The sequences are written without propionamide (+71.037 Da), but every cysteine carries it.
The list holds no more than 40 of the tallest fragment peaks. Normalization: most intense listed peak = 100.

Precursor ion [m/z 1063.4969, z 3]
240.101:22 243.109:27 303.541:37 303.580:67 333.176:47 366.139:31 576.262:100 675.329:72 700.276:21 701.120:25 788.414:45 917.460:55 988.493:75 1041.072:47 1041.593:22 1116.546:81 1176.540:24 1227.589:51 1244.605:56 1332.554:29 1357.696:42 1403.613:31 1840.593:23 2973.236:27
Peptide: AIAQGGQEEWDFAWNQLQQAELVNEADK (prob. 90%)
Precursor error: -5.0 ppm; Share of listed intensity explained: 64%; Cleavages seen: 10 of 27; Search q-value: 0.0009; Organism: Bos taurus; Measured neutral mass: 3187.469 Da
Matched peaks:
y5: 576.26
y10: 1116.55
y9: 988.49
y6: 675.33
y11: 1244.61
y8: 917.46
y11-NH3: 1227.59
y3: 333.18
y7: 788.41
y12: 1357.70
b13: 1403.61
NQ internal: 243.11

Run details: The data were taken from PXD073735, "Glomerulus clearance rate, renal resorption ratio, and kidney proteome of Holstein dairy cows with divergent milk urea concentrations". The sample was obtained from Bos taurus. Conditions of this sample: strain: German Holstein; material: kidney cortex and medulla; medium: total mixed ration, 15% crude protein. For digestion, trypsin was used. Instrument of acquisition: Q Exactive HF.